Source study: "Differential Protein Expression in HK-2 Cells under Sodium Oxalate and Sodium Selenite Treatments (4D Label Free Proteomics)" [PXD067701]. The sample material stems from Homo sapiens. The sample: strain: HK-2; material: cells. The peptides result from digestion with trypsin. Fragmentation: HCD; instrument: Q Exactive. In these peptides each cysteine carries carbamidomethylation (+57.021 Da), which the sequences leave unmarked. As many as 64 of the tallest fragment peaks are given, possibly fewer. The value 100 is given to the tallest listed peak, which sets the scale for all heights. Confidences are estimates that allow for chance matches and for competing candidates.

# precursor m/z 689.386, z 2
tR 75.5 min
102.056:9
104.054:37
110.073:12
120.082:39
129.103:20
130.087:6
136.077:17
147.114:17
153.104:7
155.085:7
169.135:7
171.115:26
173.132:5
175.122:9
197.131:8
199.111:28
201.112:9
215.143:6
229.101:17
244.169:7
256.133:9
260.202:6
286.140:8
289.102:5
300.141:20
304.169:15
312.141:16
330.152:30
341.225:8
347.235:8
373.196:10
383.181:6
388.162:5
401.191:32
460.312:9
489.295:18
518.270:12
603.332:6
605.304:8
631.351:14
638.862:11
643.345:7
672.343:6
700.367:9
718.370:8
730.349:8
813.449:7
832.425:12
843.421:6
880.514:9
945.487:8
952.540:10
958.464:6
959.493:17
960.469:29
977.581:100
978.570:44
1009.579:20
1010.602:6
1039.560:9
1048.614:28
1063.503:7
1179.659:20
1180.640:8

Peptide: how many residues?
13 residues in total.

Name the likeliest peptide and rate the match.
TPMAPGSYLISIK
Match probability: 99%

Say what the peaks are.
104.054 immonium M
129.103 y1-H2O
130.087 y1-NH3
136.077 immonium Y
147.114 y1
155.085 int(PG)
171.115 a2
199.111 b2
260.202 y2
300.141 int(PMA)
312.141 b3-H2O
330.152 b3
347.235 y3
373.196 a4
383.181 b4-H2O
401.191 b4
460.312 y4
489.295 y9 2+
518.270 int(PGSYL)
631.351 int(PGSYLI)
638.862 y12 2+
880.514 y8
977.581 y9
1048.614 y10
1179.659 y11

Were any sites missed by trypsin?
Missed cleavages: none.

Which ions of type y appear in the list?
y1, y2, y3, y4, y8, y9, y10, y11 and y12.

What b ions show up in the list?
b2, b3 and b4.